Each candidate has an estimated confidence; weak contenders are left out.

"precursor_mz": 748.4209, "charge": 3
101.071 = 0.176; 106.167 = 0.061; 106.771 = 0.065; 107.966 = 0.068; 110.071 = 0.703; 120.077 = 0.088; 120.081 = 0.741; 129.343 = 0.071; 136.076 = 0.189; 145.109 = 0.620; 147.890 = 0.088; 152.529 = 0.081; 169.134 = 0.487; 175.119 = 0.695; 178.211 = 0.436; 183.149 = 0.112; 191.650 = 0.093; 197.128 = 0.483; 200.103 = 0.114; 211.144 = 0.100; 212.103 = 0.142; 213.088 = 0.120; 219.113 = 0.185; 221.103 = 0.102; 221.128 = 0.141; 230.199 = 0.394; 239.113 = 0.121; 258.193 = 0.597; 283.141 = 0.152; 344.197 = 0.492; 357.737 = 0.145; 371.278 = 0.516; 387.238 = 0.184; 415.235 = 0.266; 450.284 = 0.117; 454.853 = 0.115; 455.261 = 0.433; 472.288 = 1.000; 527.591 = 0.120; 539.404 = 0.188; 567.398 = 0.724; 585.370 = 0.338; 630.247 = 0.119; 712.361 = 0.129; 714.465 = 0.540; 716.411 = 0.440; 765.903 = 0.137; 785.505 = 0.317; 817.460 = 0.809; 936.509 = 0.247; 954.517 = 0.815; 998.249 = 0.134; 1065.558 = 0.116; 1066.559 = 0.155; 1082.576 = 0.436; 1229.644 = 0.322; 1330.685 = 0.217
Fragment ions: y1 = 175.119, y4 = 472.288, y5 = 585.370, y6 = 716.411, y7 = 817.460, y8 = 954.517, y9 = 1082.576, y10 = 1229.644, y11 = 1330.685, b1 = 258.193, b2 = 371.278, b4 = 567.398, b5 = 714.465, b6 = 785.505, y4-NH3 = 455.261, y8-H2O = 936.509, y9-NH3 = 1065.558, a1 = 230.199, a4 = 539.404, internal PV-CO = 169.134, internal LP-CO = 183.149, internal PV = 197.128, internal AQ = 200.103, internal LP = 211.144, internal FA = 219.113, internal HT-H2O = 221.103, internal HT = 239.113, internal PVF = 344.197, internal PVFA = 415.235, imm(Q) = 101.071, imm(H) = 110.071, imm(F) = 120.081, whole tag = 145.109
Best candidate: (+144.10)-LLPVFAQTFQHTMLPSIR
Chance of being right: 0.99
Other possibilities: n/a
Modified residues: an iTRAQ 4-plex tag on the N-terminus
Mass error: -0.4 ppm
Backbone bonds with an ion: 14 of 17
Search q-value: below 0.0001
Source protein: E3 ubiquitin-protein ligase HECTD1 (Hectd1, Q69ZR2)
Taxon: Mus musculus
Measured neutral mass: 2242.241 Da

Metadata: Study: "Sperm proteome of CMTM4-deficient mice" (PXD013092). The sample originates from Mus musculus. Protease: trypsin. Mass spectrometer used: Q Exactive.